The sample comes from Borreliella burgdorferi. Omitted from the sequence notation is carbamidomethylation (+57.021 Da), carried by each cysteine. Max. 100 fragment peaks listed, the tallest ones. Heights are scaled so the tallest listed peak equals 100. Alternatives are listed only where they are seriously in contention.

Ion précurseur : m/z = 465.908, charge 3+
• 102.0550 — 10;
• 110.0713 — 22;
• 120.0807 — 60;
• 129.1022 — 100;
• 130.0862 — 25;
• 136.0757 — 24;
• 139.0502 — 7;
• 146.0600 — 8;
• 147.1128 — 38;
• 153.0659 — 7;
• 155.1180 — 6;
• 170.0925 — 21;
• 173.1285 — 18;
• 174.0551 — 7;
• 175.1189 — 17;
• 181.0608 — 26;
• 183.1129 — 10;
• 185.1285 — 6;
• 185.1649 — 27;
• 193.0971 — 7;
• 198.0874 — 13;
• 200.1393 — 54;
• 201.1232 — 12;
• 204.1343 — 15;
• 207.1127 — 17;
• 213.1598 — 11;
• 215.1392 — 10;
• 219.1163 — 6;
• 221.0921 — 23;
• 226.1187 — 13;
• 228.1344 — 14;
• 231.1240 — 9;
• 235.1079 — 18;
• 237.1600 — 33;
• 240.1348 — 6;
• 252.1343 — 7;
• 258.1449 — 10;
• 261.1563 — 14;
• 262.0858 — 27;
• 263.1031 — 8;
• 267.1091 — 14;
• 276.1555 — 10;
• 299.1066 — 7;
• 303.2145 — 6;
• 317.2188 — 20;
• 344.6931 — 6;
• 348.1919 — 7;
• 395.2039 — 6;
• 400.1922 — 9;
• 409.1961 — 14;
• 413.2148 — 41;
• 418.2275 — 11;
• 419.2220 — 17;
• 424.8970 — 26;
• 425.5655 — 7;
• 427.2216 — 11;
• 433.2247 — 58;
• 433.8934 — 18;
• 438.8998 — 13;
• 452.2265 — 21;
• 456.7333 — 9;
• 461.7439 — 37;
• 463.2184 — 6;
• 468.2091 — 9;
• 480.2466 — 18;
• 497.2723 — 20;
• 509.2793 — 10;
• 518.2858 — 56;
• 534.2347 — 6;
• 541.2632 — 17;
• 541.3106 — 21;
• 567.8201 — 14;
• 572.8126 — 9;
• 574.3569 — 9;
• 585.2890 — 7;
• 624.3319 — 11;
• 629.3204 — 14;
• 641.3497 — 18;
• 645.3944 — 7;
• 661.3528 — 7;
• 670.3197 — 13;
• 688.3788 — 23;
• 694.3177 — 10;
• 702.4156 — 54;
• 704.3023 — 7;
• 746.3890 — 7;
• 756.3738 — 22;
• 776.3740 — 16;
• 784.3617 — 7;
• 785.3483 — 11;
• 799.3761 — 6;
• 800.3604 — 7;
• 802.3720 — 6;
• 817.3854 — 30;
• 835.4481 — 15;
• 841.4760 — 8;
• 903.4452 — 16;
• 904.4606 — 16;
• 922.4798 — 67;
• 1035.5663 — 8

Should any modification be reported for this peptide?
Yes, the peptide bears oxidation on M2.

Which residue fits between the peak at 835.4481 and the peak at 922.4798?
It works out to 87.0317, which fits serine (S) (residue mass 87.0320).

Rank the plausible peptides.
* NM[Oxidation]VISFFKHEK 99%

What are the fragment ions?
- y1-H2O, 129.1022
- y7, 922.4798
- F immonium, 120.0807
- y8²⁺, 518.2858
- y3, 413.2148
- y1, 147.1128
- y7²⁺, 461.7439
- b2, 262.0858
- y1-NH3, 130.0862
- y5, 688.3788
- H immonium, 110.0713
- y4, 541.3106
- b5-CH4SO, 497.2723
- y3²⁺, 207.1127
- y6, 835.4481
- y9²⁺, 567.8201
- b2-CH4SO, 198.0874
- y6²⁺, 418.2275
- E immonium, 102.0550
- y2-H2O, 258.1449
- y8-H2O²⁺, 509.2793
- y2, 276.1555
- y8, 1035.5663
- int(ISF), 348.1919
- y5²⁺, 344.6931
- y3-H2O, 395.2039